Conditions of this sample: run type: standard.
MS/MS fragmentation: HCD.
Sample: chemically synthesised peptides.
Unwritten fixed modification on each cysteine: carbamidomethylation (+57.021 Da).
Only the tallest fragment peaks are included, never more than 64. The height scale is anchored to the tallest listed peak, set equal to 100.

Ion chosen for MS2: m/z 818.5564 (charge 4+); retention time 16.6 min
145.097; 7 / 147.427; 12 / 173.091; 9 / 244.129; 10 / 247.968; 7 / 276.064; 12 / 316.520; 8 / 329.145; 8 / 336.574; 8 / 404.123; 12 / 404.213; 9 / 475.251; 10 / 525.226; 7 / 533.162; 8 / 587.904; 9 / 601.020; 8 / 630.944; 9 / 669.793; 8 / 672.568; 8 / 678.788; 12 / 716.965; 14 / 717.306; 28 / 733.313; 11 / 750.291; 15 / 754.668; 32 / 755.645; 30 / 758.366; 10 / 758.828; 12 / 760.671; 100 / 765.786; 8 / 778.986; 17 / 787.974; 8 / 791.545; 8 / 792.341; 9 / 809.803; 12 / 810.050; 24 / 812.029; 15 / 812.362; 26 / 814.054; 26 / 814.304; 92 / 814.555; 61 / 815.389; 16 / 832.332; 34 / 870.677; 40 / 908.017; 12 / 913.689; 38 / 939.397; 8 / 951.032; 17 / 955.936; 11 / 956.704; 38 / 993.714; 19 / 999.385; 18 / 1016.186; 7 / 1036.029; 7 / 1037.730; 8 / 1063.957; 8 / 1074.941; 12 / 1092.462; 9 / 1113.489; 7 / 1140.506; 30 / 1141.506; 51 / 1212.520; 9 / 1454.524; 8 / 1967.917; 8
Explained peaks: 276.064 -> b(2), 404.123 -> b(3), 533.162 -> b(4), 716.965 -> y(20)^3, 717.306 -> y(20)^3 M+1, 778.986 -> y(22)^3, 814.054 -> prec-H2O^4, 814.304 -> prec-NH3^4, 814.555 -> prec-NH3^4 M+1, 832.332 -> y(23)^3, 870.677 -> y(24)^3, 913.689 -> y(25)^3, 956.704 -> y(26)^3, 999.385 -> y(27)^3, 1037.730 -> y(28)^3, 1074.941 -> y(20)^2
First choice: CDQEEDCADGSDERGCGGPCAPHHAPCAR
ID confidence: 90%
Modifications: only the fixed ones
Bonds covered: 8 of 28
Neutral mass: 3270.196 Da
Residues whose order the peaks leave open: A8-D9, G10-R29